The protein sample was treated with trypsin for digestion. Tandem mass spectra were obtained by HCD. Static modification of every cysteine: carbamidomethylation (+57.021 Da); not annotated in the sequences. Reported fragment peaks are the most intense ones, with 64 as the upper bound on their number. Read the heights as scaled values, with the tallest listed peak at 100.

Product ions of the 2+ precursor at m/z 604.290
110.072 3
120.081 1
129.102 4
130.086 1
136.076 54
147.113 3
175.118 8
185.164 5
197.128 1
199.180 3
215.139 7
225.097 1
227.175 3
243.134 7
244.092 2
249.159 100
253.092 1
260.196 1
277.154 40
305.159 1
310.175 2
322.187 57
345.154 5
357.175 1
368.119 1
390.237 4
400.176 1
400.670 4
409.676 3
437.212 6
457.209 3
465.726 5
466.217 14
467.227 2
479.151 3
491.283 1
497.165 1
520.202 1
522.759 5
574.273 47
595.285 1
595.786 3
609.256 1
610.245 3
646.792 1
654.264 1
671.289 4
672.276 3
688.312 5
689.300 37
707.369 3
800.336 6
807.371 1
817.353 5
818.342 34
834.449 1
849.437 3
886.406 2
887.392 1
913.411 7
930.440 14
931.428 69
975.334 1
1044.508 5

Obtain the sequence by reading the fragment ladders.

The precursor sits at m/z 604.290 with charge 2+, so the neutral mass is 1206.565 Da.

Reading from the C-terminal end, the y series starts at water plus a proton (19.018):
y1 175.118: +156.100 = R
y2 322.187: +147.069 = F
y3 437.212: +115.025 = D
y4 574.273: +137.061 = H
y5 689.300: +115.027 = a gap consistent with D
y6 818.342: +129.042 = E
y7 931.428: +113.086 = L/I
y8 1044.508: +113.080 = L/I
Intact peptide (MH+) less the final y ion: 163.06 = Y

Reading from the N-terminal end, the b series starts at a proton (1.007):
b2 277.154: +276.147 = a gap that fits L/I + Y (order open)
b3 390.237: +113.083 = L/I

Putting the steps together: YLLE<115.027>HDFR. This is not a full sequence. L = Leu or Ile.

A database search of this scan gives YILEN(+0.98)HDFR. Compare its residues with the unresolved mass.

Gap 115.027 -> N(+0.98) (115.027)
Whole peptide: calculated 1206.567 Da, measured 1206.565.

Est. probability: 0.99
Annotated peaks:
- immonium H, 110.072
- immonium F, 120.081
- immonium Y, 136.076
- y1, 175.118
- IL-CO internal, 199.180
- LE-CO internal, 215.139
- N(+0.98)H-CO internal, 225.097
- IL internal, 227.175
- LE internal, 243.134
- a2, 249.159
- N(+0.98)H internal, 253.092
- b2, 277.154
- y2-NH3, 305.159
- y2, 322.187
- y5 2+, 345.154
- N(+0.98)HD internal, 368.119
- b3, 390.237
- y6-H2O 2+, 400.670
- y6 2+, 409.676
- y3, 437.212
- y7-H2O 2+, 457.209
- y7 2+, 466.217
- EN(+0.98)HD internal, 497.165
- y8 2+, 522.759
- y4, 574.273
- prec-H2O 2+, 595.285
- y5-H2O, 671.289
- y5-NH3, 672.276
- y5, 689.300
- y6-H2O, 800.336
- y6, 818.342
- y7-H2O, 913.411
- y7, 931.428
- y8, 1044.508